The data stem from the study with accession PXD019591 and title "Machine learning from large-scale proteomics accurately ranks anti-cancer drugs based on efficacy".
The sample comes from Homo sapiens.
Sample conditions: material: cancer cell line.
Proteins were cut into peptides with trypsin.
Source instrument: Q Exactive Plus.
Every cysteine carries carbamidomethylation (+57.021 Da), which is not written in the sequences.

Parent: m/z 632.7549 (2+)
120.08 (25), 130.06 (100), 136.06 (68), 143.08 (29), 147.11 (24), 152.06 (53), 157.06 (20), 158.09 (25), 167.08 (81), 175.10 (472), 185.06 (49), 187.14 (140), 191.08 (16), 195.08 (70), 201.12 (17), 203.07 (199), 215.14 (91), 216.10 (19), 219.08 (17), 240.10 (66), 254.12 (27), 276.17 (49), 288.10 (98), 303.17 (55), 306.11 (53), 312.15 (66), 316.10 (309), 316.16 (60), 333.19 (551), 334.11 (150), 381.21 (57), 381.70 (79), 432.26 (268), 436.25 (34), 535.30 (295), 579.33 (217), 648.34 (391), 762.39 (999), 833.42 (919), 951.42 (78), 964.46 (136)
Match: DSMANS[Phospho]FVGTR (99%)
Theoretical neutral mass: 1263.4955 Da
Precursor mass error: -0.2 ppm
Termini: one end was not made by the enzyme
Fragment ions:
120.08 → F immonium
158.09 → y1-NH3+
185.06 → b2-H2O+
191.08 → internal-SM-CO
203.07 → b2+
219.08 → internal-SM
276.17 → y2+
306.11 → a3+
316.10 → b3-H2O+
316.16 → y3-NH3+
333.19 → y3+
334.11 → b3+
381.70 → y7-H3PO4++
432.26 → y4+
579.33 → y5+
648.34 → y6-H3PO4+
762.39 → y7-H3PO4+
833.42 → y8-H3PO4+
964.46 → y9-H3PO4+